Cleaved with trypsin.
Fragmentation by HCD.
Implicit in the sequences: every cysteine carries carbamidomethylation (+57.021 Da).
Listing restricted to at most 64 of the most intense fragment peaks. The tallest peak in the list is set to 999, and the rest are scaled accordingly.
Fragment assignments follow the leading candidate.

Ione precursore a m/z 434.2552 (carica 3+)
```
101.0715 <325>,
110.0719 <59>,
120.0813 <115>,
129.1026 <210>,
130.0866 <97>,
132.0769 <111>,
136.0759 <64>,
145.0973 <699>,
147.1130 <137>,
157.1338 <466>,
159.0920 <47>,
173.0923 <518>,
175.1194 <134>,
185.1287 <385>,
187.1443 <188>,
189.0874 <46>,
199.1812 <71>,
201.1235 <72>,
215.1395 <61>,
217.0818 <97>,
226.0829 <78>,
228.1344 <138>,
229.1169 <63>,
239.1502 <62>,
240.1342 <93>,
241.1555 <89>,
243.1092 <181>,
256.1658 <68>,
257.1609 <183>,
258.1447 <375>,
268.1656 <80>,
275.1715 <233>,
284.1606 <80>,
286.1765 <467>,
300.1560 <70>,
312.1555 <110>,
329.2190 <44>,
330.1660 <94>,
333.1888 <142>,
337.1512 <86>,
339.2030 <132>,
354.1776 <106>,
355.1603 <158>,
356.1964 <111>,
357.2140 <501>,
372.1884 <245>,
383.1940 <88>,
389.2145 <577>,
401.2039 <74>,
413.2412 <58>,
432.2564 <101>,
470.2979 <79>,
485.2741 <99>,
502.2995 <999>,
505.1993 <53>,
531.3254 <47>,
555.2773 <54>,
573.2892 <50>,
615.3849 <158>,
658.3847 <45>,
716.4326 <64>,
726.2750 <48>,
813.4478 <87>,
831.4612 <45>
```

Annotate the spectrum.
502.2995 → y4
145.0973 → a2
389.2145 → y3
173.0923 → b2
357.2140 → b4
286.1765 → b3
157.1338 → internal-AI-28
185.1287 → internal-AI
258.1447 → y2-17
101.0715 → immonium Q
372.1884 → y3-17
275.1715 → y2
129.1026 → y1-18
187.1443 → internal-TI-28
257.1609 → y2-18
243.1092 → internal-NQ
615.3849 → y5
228.1344 → internal-IN
147.1130 → y1
339.2030 → b4-18
356.1964 → internal-INQ
312.1555 → internal-IDT-18
485.2741 → y4-17
217.0818 → internal-DT
130.0866 → y1-17
330.1660 → internal-IDT
813.4478 → y7-18
268.1656 → b3-18
470.2979 → b5
401.2039 → internal-AIDT
201.1235 → internal-ID-28
300.1560 → internal-AID
256.1658 → internal-AIA
716.4326 → y6
229.1169 → internal-ID
215.1395 → internal-TI
413.2412 → internal-IAID
189.0874 → internal-DT-28
831.4612 → y7
329.2190 → a4

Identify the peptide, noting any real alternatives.
TAIAIDTIINQK
Confidence: 0.99
Alternative assignments: n/a

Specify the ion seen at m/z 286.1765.
The signal at m/z 286.1765 corresponds to b3, namely the first 3 residues (TAI), charge 1+.

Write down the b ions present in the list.
b2, b3, b4 and b5.